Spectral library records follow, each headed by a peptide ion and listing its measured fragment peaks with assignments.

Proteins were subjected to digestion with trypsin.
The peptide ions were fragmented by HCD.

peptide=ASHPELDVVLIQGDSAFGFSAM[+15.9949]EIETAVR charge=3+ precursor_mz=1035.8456
120.080=15 Imm-F | 171.149=19 |
175.118=25 y_1 | 178.243=21 |
187.107=16 | 227.099=18 |
296.136=14 b_3 | 314.171=59 internal DVV |
345.229=15 y_3 | 356.149=19 |
443.214=17 | 446.275=22 y_4 |
455.219=12 | 499.294=23 |
575.317=33 y_5 | 590.241=18 |
685.354=16 | 688.391=30 y_6 |
689.343=23 | 750.341=27 b_7 |
814.401=15 | 817.432=28 y_7 |
818.457=15 | 841.398=28 |
849.410=54 b_8 | 879.471=17 |
890.429=14 | 900.473=17 y_8-CH4SO |
939.478=13 | 940.470=24 |
948.474=100 b_9 | 964.490=15 y_8 |
971.507=22 | 1000.477=19 |
1024.531=13 | 1054.554=17 |
1058.532=31 | 1061.561=99 b_10 |
1106.589=12 | 1122.549=52 y_10 |
1137.550=26 | 1174.642=40 b_11 |
1176.614=19 | 1182.547=13 |
1205.633=17 | 1250.638=22 |
1262.642=62 y_12-CH4SO | 1269.632=15 y_11 |
1271.635=12 | 1282.667=18 |
1283.618=49 | 1284.142=44 y_24-NH3²⁺ |
1284.667=23 | 1326.629=64 y_12 |
1328.665=19 | 1409.686=34 |
1410.723=26 | 1411.745=13 |
1473.702=27 y_13 | 1475.724=21 |
1579.806=12 | 1632.731=19 |
1739.865=12 | 1757.837=14
Probability: 99%

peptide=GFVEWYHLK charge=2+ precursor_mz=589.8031
84.081=5 Imm-K-NH3 | 86.096=19 Imm-L/I |
93.644=5 | 110.071=9 Imm-H |
120.080=24 Imm-F | 129.101=16 y_1-H2O |
130.086=8 y_1-NH3 | 136.073=9 Imm-Y |
143.117=8 | 144.080=8 |
147.112=22 y_1 | 162.090=100 |
177.100=25 a_2 | 178.267=18 |
185.162=8 | 203.115=10 |
205.096=20 b_2 | 216.135=9 |
231.114=14 | 234.144=30 |
239.136=12 | 249.123=38 |
259.105=18 | 261.159=9 |
347.234=14 | 397.256=11 y_3 |
487.283=10 | 674.344=15 |
674.861=10 | 689.417=16 |
717.858=18 | 718.380=12 |
746.386=45 y_5 | 746.870=14 |
789.892=25 | 836.479=22 |
866.459=10 | 875.442=25 y_6 |
878.429=12 | 879.422=12 |
973.497=14 | 974.501=22 y_7
Probability: 99%

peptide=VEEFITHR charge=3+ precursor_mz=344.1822
84.080=28 | 86.095=94 Imm-L/I |
102.053=21 Imm-E | 110.070=40 Imm-H |
120.079=51 Imm-F | 126.091=13 |
129.101=36 | 130.085=24 |
136.075=12 | 141.988=10 |
143.117=15 | 147.111=33 |
154.049=10 | 158.089=9 y_1-NH3 |
169.132=9 | 171.112=15 |
175.118=100 y_1 | 187.142=40 |
189.089=17 | 197.126=12 |
201.123=23 a_2 | 211.143=16 |
216.230=9 | 217.078=15 |
217.129=11 | 229.119=16 b_2 |
231.100=30 | 233.161=17 |
239.147=9 | 244.163=38 |
249.119=20 | 251.099=10 |
259.091=16 internal EE | 312.177=28 y_2 |
413.224=88 y_3 | 430.281=29 |
472.288=30 | 526.308=42 y_4 |
573.336=42 | 574.346=18 |
673.375=32 y_5
Probability: 99%

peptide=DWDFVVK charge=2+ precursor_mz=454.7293
76.914=5 | 86.095=28 |
100.744=6 | 114.978=6 |
120.080=14 Imm-F | 129.101=18 y_1-H2O |
130.064=17 | 130.086=17 y_1-NH3 |
132.079=24 | 136.075=8 |
143.044=33 | 147.112=30 y_1 |
159.091=13 Imm-W | 170.061=11 |
171.151=7 | 174.777=6 |
178.256=22 | 187.084=17 |
228.172=9 | 231.314=6 |
235.107=10 internal DF-CO | 246.180=50 y_2 |
256.104=10 | 261.157=8 |
263.101=35 internal DF | 274.118=100 a_2 |
284.102=16 b_2-H2O | 285.092=7 |
302.112=19 b_2 | 317.160=6 |
345.247=13 y_3 | 362.171=44 internal DFV |
388.698=8 y_6-NH3²⁺ | 417.138=11 b_3 |
437.211=7 | 492.316=25 y_4 |
607.344=81 y_5
Probability: 99%